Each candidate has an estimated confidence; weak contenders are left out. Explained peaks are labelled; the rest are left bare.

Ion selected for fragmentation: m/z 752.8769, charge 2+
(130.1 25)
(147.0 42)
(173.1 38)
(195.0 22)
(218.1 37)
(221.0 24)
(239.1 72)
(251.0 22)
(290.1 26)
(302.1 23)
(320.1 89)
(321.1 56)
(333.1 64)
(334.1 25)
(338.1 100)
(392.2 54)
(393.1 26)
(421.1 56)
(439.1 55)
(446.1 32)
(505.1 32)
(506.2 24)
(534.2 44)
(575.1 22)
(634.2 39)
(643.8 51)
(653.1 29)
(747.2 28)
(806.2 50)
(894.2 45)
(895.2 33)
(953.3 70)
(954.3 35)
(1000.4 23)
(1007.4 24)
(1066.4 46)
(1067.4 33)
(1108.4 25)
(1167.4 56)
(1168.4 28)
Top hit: no peptide assigned

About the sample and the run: The origin of the sample is Mus musculus. MS instrument: Orbitrap Fusion Lumos. MS2 resolution: low (0.5 m/z tolerance).